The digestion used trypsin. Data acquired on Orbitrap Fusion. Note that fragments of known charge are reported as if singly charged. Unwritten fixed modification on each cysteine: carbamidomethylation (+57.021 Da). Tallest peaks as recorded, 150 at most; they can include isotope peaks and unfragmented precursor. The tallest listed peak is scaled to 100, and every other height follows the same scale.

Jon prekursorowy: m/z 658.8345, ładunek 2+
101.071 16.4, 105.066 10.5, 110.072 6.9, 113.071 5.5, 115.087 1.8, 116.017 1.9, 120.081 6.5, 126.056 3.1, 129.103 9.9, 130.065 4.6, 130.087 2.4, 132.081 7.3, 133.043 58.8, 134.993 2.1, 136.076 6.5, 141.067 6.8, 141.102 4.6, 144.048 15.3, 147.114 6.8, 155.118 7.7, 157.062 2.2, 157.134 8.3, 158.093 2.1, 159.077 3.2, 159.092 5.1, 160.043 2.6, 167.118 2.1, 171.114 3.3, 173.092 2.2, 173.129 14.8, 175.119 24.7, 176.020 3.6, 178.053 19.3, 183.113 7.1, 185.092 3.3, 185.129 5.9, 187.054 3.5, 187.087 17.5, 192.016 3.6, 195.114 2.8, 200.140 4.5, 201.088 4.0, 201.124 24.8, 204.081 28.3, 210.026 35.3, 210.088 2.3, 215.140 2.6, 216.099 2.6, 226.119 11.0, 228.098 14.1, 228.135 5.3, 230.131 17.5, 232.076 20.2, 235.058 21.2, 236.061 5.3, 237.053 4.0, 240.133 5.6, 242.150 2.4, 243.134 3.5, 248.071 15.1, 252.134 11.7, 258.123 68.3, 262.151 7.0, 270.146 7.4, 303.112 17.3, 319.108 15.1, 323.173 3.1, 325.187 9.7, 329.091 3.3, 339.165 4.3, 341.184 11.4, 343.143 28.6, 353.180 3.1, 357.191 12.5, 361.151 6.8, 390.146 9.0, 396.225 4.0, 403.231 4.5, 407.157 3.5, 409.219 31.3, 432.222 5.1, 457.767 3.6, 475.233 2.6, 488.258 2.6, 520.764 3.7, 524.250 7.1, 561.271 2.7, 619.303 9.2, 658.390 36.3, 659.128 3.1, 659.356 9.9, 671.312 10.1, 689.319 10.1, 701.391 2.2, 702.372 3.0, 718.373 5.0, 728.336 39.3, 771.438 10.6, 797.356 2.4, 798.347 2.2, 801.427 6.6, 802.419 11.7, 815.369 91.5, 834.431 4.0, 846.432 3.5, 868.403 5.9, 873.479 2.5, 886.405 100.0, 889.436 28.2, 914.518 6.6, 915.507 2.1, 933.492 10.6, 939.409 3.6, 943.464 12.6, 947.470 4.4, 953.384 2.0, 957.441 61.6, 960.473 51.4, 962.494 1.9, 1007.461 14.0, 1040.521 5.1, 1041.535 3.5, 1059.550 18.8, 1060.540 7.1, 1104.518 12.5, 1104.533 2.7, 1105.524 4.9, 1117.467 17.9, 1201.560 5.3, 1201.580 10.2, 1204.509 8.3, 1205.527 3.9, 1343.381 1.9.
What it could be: {"AWVASLQEAGER": 0.99}
Modifications: none; Calculated mass: 1315.6521 Da; Precursor error: +1.8 ppm; Backbone bonds with an ion: 7 of 11; Precursor neutral mass: 1315.654 Da; Residues the ladder does not order: A1-W2, S5-L6, A9-E11
Identified fragments: y1 +R = 175.119; y4 +AGE = 432.222; y5 +E = 561.271; y6 +Q = 689.319; y8 +SL = 889.436; y9 +A = 960.473; y10 +V = 1059.550; b2 +AW = 258.123; b3 +V = 357.191; y1-NH3 = 158.093; y6-H2O = 671.312; a2 = 230.131; Q immonium = 101.071; W immonium = 159.092